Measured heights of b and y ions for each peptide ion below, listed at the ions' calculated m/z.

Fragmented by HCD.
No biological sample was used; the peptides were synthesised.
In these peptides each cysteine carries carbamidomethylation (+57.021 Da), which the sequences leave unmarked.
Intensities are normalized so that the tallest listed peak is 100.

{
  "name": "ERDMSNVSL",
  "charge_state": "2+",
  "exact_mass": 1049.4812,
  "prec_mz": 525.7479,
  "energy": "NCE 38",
  "peak_mz": [733.293, 219.134, 132.102, 832.362, 619.250, 401.178, 532.218, 286.151, 919.394],
  "relInt": [100, 39, 29, 12, 9, 6, 6, 4, 3],
  "ann": ["b6", "y2", "y1", "b7", "b5", "b3", "b4", "b2", "b8"]
}

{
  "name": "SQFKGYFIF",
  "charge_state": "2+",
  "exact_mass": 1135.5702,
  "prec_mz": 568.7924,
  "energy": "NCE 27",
  "peak_mz": [858.414, 166.086, 971.499, 921.487, 216.098, 279.170, 711.346, 429.711, 774.419, 363.166, 491.261, 548.283, 356.177, 486.253, 426.239],
  "relInt": [100, 60, 38, 17, 16, 14, 14, 8, 3, 3, 2, 1, 1, 1, 1],
  "ann": ["b7", "y1", "b8", "y7", "b2", "y2", "b6", "b7++", "y6", "b3", "b4", "b5", "b6++", "b8++", "y3"]
}

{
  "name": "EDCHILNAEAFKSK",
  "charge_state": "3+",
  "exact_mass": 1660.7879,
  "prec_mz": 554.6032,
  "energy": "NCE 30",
  "peak_mz": [580.345, 709.388, 147.113, 780.425, 509.308, 390.716, 768.334, 542.166, 362.240, 290.676, 541.732, 882.377, 234.145, 441.692],
  "relInt": [100, 67, 60, 40, 39, 30, 26, 23, 23, 21, 21, 21, 20, 16],
  "ann": ["y5", "y6", "y1", "y7", "y4", "y7++", "b6", "b4", "y3", "y5++", "b9++", "b7", "y2", "b7++"]
}

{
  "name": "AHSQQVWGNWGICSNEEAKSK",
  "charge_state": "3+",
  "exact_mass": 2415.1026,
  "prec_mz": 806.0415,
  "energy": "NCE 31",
  "peak_mz": [1052.468, 761.851, 209.103, 651.321, 1222.573, 892.437, 552.253, 1008.465, 837.400, 1251.565, 611.790, 234.145, 147.113, 526.737, 433.277, 894.422, 790.362, 704.830, 362.240, 562.320, 1104.511, 1165.552, 805.405, 296.135, 626.286, 1408.653, 691.362, 883.402, 583.280],
  "relInt": [100, 95, 93, 86, 69, 56, 51, 46, 37, 31, 30, 30, 29, 28, 25, 23, 22, 21, 19, 19, 19, 19, 18, 15, 15, 13, 13, 12, 10],
  "ann": ["y9", "y13++", "b2", "b6", "y11", "y8", "b5", "b9", "b7", "b11", "y11++", "y2", "y1", "y9++", "y4", "b8", "y14++", "y12++", "y3", "y5", "y19++", "y10", "y7", "b3", "b11++", "y12", "y6", "y15++", "y10++"]
}

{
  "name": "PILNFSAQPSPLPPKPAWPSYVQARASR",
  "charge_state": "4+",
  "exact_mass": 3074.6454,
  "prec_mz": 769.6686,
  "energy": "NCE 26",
  "peak_mz": [604.329, 905.989, 735.736, 211.144, 955.843, 831.112, 857.463, 1103.100, 871.467, 744.889, 324.228, 880.134, 674.374, 1011.058, 438.271, 918.149, 802.101, 585.340, 743.409, 1055.552, 567.804, 519.278, 1265.689, 175.119, 778.422, 672.372, 262.151, 696.363],
  "relInt": [100, 62, 52, 42, 27, 25, 25, 23, 21, 20, 19, 19, 17, 17, 15, 15, 10, 10, 9, 9, 9, 9, 8, 8, 8, 4, 4, 4],
  "ann": ["y16+++", "y16++", "y20+++", "b2", "y26+++", "y23+++", "y15++", "y20++", "b8", "y13++", "b3", "y24+++", "y18+++", "y18++", "b4", "y25+++", "y22+++", "b5", "b7", "b10", "y10++", "y9++", "b12", "y1", "y21+++", "b6", "y2", "y12++"]
}

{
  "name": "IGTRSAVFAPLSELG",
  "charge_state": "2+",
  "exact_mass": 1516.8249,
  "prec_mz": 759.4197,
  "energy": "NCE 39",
  "peak_mz": [903.505, 832.468, 685.399, 189.123, 1329.716, 452.256, 1113.641, 428.262, 586.331, 416.737, 500.782, 615.335, 171.113, 515.294, 1200.674, 1000.557, 343.203, 272.160],
  "relInt": [100, 36, 23, 18, 8, 7, 7, 6, 6, 4, 4, 4, 3, 2, 2, 2, 1, 1],
  "ann": ["b9", "b8", "b7", "y2", "b13", "b9++", "b11", "b4", "b6", "b8++", "b10++", "y6", "b2", "b5", "b12", "b10", "b7++", "b3"]
}

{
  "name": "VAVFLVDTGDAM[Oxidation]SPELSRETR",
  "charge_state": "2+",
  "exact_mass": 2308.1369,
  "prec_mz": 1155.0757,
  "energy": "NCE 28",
  "peak_mz": [783.365, 646.817, 276.167, 1292.626, 1017.525, 530.334, 175.119, 761.426, 629.402, 744.429, 270.181, 417.250, 845.477, 1088.562, 1074.554, 987.522, 1565.722, 732.841, 171.113, 405.209],
  "relInt": [100, 47, 23, 22, 17, 16, 9, 9, 7, 7, 6, 5, 5, 4, 4, 4, 4, 3, 3, 2],
  "ann": ["y14++", "y11++", "y2", "y11", "b10", "b5", "y1", "y6", "b6", "b7", "b3", "b4", "b8", "b11", "y9", "y8", "y14", "y13++", "b2", "y3"]
}

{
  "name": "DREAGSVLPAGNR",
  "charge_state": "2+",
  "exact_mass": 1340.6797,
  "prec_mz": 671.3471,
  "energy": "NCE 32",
  "peak_mz": [613.834, 514.273, 828.421, 1070.559, 175.119, 941.516, 870.479, 627.357, 272.135, 715.337, 1167.575, 813.458, 726.426, 996.511, 1053.532, 401.178, 346.183, 616.269, 472.215, 529.237, 417.220, 289.162, 358.172, 584.291],
  "relInt": [100, 21, 21, 12, 11, 10, 10, 9, 8, 6, 5, 4, 4, 3, 3, 3, 2, 1, 1, 1, 1, 1, 1, 1],
  "ann": ["y12++", "y5", "b8", "y11", "y1", "y10", "y9", "y6", "b2", "b7", "b12", "y8", "y7", "b10", "b11", "b3", "y3", "b6", "b4", "b5", "y4", "y2", "b7++", "b12++"]
}

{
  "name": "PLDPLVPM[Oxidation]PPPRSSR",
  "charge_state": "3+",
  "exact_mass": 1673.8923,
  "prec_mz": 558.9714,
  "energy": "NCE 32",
  "peak_mz": [675.372, 326.171, 520.769, 211.144, 732.885, 570.303, 1040.531, 626.845, 976.517, 789.427, 796.442, 398.725, 635.376, 175.119, 423.224, 536.308],
  "relInt": [100, 53, 44, 26, 24, 12, 9, 8, 8, 7, 5, 4, 2, 2, 2, 1],
  "ann": ["y12++", "b3", "y9++", "b2", "y13++", "y10++", "y9", "y11++", "b9", "y14++", "y7", "y7++", "b6", "y1", "b4", "b5"]
}

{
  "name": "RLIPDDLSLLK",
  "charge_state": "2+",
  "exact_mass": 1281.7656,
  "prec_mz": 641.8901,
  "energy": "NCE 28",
  "peak_mz": [1023.583, 710.383, 1136.667, 910.499, 147.113, 260.197, 573.397, 595.356, 383.277, 455.753, 688.424, 823.467, 900.504, 373.281, 460.313, 1126.672, 412.237, 512.295, 568.837, 1013.588, 355.695, 270.192],
  "relInt": [100, 66, 63, 53, 52, 51, 38, 22, 20, 18, 16, 16, 15, 13, 10, 5, 5, 3, 2, 2, 1, 1],
  "ann": ["b9", "b6", "b10", "b8", "y1", "y2", "y5", "b5", "b3", "b8++", "y6", "b7", "y8", "y3", "y4", "y10", "b7++", "b9++", "b10++", "y9", "b6++", "b2"]
}

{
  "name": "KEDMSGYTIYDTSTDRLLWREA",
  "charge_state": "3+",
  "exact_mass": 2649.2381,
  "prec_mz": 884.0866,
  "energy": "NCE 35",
  "peak_mz": [674.354, 674.362, 1074.024, 472.277, 1030.508, 1197.057, 1139.544, 920.465, 373.172, 1261.579, 258.145, 869.942, 813.400, 943.547, 1001.997, 375.199, 731.868, 561.278, 787.446, 623.831, 504.212, 811.329, 1025.461, 591.244, 912.377, 648.266, 456.692],
  "relInt": [100, 100, 33, 30, 25, 24, 22, 20, 19, 18, 11, 10, 9, 9, 9, 8, 7, 7, 7, 4, 4, 4, 3, 2, 2, 2, 1],
  "ann": ["y11++", "y5", "y18++", "y7++", "y17++", "y20++", "y19++", "y15++", "b3", "y21++", "b2", "y14++", "y13++", "y7", "y16++", "y3", "y12++", "y4", "y6", "y10++", "b4", "b7", "b9", "b5", "b8", "b6", "b8++"]
}